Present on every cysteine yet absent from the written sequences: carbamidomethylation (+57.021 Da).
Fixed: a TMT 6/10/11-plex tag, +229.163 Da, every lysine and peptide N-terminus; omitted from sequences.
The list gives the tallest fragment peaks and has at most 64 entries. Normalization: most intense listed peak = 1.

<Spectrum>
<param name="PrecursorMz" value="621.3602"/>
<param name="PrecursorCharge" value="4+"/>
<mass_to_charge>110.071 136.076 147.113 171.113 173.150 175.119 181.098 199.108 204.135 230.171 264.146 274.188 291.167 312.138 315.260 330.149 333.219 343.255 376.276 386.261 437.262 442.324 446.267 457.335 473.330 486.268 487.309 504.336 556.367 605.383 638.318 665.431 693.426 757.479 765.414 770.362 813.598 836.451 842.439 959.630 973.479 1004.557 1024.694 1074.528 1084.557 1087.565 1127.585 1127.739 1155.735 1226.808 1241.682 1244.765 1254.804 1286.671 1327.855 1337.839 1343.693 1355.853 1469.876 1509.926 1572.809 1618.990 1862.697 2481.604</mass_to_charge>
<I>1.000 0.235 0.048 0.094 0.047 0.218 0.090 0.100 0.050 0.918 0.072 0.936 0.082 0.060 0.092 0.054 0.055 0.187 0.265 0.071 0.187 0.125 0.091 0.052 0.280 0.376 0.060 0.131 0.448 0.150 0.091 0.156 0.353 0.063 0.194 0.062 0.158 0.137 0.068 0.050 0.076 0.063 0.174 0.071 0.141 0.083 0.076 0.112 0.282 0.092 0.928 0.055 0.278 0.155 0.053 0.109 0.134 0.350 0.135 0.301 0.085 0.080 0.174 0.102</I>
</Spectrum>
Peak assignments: 376.276 y1+ +K; 504.336 y2+ +Q; 605.383 y3+ +T; 765.414 y4+ +C; 836.451 y5+ +A; 1127.585 y8+ +PGH; 343.255 b1+ +L; 813.598 b3+ +LK; 1024.694 b5+ +PN; 1155.735 b6+ +M; 1254.804 b7+ +V; 1355.853 b8+ +T; 1509.926 b10+ +PG; 487.309 y2-NH3+; 1337.839 b8-H2O+; 315.260 a1+; 1127.739 a6+; 1226.808 a7+; 1327.855 a8+; 110.071 immonium H; 230.171 intact tag
Proposed sequence: LLKPNMVTPGHACTQK
Match confidence: near certain, 99%
Calculated mass: 2481.4168 Da | Mass error: -2.1 ppm | Matched intensity: 43% | Source protein: Fructose-bisphosphate aldolase A (ALDOA, P04075) | Position in protein: 228-243

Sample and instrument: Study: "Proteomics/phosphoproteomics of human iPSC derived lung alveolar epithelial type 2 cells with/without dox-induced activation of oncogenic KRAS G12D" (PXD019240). Species sampled: Homo sapiens. Recorded for this sample: strain: iPSC line with NKX2-1 GFP and SFTPC tdTomato reporters; material: iPSC-derived alveolar epithelial type 2 cells; genotype: doxycycline-inducible KRAS G12D in AAVS1; extract: whole proteome; tmt mix: doxycycline vs vehicle. The proteins were cleaved with trypsin. Instrument: Q Exactive HF-X. Processing: isotope clusters collapsed and converted to charge 1; other peaks left as measured.